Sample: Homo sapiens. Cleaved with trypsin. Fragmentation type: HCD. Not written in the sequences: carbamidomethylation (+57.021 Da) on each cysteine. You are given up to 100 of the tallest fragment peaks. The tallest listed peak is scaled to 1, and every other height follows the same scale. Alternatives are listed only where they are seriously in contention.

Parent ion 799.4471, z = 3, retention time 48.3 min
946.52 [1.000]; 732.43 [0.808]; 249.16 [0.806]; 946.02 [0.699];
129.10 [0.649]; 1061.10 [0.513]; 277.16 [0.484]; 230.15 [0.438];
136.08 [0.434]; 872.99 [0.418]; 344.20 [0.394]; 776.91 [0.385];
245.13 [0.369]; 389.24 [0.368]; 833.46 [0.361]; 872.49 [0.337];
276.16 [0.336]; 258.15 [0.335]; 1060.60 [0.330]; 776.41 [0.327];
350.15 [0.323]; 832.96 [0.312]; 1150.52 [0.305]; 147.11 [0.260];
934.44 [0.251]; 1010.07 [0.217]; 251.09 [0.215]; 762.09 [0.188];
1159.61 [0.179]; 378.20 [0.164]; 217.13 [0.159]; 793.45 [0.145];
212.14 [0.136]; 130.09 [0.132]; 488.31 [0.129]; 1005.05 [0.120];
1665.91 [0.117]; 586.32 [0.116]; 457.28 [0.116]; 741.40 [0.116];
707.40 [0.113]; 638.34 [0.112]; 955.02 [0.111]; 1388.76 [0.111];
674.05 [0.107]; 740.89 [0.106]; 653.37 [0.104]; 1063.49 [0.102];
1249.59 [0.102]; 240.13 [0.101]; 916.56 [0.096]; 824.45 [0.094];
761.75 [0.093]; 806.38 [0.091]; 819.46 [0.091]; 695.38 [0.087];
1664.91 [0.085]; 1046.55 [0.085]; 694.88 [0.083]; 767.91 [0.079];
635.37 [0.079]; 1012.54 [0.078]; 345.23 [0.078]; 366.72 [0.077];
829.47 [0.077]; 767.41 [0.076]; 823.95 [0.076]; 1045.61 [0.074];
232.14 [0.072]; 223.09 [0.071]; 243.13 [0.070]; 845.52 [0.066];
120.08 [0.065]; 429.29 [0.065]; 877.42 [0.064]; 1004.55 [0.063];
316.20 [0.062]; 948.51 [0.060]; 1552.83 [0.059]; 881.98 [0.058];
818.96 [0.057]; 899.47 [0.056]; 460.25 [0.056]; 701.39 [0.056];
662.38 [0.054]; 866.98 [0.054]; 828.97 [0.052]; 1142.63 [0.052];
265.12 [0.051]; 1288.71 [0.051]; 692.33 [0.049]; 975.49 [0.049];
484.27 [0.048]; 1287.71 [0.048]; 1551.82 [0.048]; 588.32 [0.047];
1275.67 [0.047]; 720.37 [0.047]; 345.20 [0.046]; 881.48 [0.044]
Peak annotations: 147.11 = y1; 276.16 = y2; 389.24 = y3; 488.31 = y4; 732.43 = y6; 366.72 = y6^2+; 845.52 = y7; 916.56 = y8; 793.45 = y14^2+; 828.97 = y15^2+; 872.49 = y16^2+; 946.02 = y17^2+; 1010.07 = y18^2+; 1060.60 = y19^2+; 707.40 = y19^3+; 761.75 = y20^3+; 277.16 = b2; 378.20 = b3; 653.37 = b5; 484.27 = b8^2+; 740.89 = b13^2+; 1551.82 = b14; 776.41 = b14^2+; 1664.91 = b15; 832.96 = b15^2+; 881.48 = b16^2+; 955.02 = b17^2+; 1004.55 = b18^2+; 1061.10 = b19^2+; 129.10 = y1-18; 130.09 = y1-17; 258.15 = y2-18; 767.41 = b14-18^2+; 823.95 = b15-18^2+; 249.16 = a2; 212.14 = int. TK-18; 217.13 = int. PF-28; 230.15 = int. TK; 243.13 = int. IE; 245.13 = int. PF; 265.12 = int. YT; 344.20 = int. PFV; 457.28 = int. IPFV; 586.32 = int. PFVIE; 120.08 = F immonium; 136.08 = Y immonium; 741.40 = b13^2+ 13C; 762.09 = y20^3+ 13C; 767.91 = b14-18^2+ 13C; 776.91 = b14^2+ 13C; 824.45 = b15-18^2+ 13C; 829.47 = y15^2+ 13C; 833.46 = b15^2+ 13C; 872.99 = y16^2+ 13C; 881.98 = b16^2+ 13C; 946.52 = y17^2+ 13C; 1005.05 = b18^2+ 13C; 1552.83 = b14 13C; 1665.91 = b15 13C
Proposed sequence: LYTKFSARPSSIEAIPFVIEK [99%]
Modified residues: none; Molecular formula: C113H178N26O31; Precursor error: +1.8 ppm; Intensity explained: 79%; From protein: 2-hydroxyacyl-CoA lyase 1 (HACL1, Q9UJ83); Protein's organism: Homo sapiens; Neutral mass: 2395.319 Da; Order not fixed by the main ion series: P9-E13